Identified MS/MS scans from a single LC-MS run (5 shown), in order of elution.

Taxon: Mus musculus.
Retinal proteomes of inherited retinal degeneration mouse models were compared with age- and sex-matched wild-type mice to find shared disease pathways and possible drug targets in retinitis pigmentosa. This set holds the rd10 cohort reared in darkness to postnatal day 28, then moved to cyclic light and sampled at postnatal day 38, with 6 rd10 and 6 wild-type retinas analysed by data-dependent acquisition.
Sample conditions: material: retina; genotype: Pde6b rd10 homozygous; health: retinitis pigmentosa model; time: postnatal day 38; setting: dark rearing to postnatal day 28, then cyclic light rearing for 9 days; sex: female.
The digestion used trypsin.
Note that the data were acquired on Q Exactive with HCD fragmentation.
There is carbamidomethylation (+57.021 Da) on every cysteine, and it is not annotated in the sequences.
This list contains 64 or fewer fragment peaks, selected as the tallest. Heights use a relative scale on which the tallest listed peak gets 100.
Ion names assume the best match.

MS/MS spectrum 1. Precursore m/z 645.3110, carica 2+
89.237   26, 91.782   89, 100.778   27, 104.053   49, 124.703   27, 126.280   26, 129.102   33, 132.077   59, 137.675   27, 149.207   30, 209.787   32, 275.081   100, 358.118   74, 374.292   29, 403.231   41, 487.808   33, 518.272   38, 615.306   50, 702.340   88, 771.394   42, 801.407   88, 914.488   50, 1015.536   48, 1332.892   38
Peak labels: {"y5": 403.23, "y7 +PD": 615.31, "y8 +S": 702.34, "y9 +V": 801.41, "y10 +I": 914.49, "y11 +T": 1015.54, "b2 +NC": 275.08, "y1-H2O": 129.10, "b3-H2O": 358.12}
Best match: NCTIVSPDAGGAK
Estimated confidence: near certain
PTMs: only the fixed ones

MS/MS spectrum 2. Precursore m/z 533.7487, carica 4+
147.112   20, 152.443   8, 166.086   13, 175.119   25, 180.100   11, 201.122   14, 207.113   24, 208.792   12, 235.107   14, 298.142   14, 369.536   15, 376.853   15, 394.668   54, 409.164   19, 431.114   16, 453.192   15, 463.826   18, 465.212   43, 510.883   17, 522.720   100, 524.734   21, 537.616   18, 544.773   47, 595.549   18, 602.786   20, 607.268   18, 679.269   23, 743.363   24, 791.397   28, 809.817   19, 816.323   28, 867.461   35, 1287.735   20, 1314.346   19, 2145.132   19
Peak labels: {"y1 +K": 147.11, "y6": 791.40, "y9++ +PAE": 544.77, "b5": 679.27, "b6 +H": 816.32, "b7++ +L": 465.21, "b8++ +D": 522.72}
Best match: DERYDHLDPAEMERVEK
Estimated confidence: very likely
PTMs: none

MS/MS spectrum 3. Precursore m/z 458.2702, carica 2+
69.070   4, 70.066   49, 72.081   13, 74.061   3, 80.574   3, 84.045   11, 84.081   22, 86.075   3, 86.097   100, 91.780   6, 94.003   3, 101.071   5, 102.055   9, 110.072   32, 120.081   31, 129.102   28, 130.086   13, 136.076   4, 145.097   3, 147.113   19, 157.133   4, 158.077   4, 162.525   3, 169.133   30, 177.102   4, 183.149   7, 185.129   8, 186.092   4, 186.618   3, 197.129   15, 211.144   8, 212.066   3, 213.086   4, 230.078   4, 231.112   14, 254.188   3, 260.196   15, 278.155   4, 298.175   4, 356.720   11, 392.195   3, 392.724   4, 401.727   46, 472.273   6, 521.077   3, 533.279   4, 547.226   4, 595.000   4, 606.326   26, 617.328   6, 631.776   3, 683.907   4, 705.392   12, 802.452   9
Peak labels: {"y1 +K": 147.11, "y2 +M": 278.16, "y3 +N": 392.20, "y5 +TL": 606.33, "y6 +V": 705.39, "y7 +P": 802.45, "y7++": 401.73, "b2 +IP": 211.14, "y1-H2O": 129.10, "y1-NH3": 130.09, "y7-H2O++": 392.72, "a2": 183.15, "internal PV-CO": 169.13, "internal PV": 197.13, "internal PVT": 298.18, "imm(P)": 70.07, "imm(V)": 72.08, "imm(T)": 74.06, "imm(K-NH3)": 84.08, "imm(L/I)": 86.10}
Best match: IPVTLNMK
Estimated confidence: near certain
PTMs: none

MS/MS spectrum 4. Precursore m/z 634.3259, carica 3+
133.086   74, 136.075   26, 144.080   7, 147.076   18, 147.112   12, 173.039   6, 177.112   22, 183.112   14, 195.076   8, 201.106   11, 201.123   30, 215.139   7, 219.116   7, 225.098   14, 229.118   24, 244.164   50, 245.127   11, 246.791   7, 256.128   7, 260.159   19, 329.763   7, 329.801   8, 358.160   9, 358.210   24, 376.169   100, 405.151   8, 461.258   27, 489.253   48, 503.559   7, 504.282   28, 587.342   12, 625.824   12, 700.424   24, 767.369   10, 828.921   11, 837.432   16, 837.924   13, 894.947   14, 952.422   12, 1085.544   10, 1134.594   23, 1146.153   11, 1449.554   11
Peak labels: {"y1 +K": 147.11, "y2 +P": 244.16, "y5 +ETL": 587.34, "y6 +I": 700.42, "y10": 1134.59, "b2 +LD": 229.12, "b7": 767.37, "a2": 201.12, "imm(Y)": 136.08}
Best match: LDNVSHTPSSYIETLPK
Estimated confidence: very likely
PTMs: none

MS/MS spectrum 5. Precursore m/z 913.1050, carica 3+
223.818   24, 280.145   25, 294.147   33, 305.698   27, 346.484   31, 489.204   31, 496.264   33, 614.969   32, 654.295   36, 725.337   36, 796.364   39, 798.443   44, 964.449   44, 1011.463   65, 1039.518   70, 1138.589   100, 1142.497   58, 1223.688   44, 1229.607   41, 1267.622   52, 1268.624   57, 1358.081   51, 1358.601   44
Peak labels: {"y2 +M[Oxidation]K": 294.15, "y5 +CSL": 654.30, "y6 +A": 725.34, "y7 +A": 796.36, "y9 +NT": 1011.46, "y10 +M": 1142.50, "b10": 1039.52, "b11 +V": 1138.59, "b12 +E": 1267.62, "b12 13C": 1268.62}
Best match: FEALAAHDALVELSGAMNTAACSLM[Oxidation]K
Estimated confidence: very likely
PTMs: oxidation on M25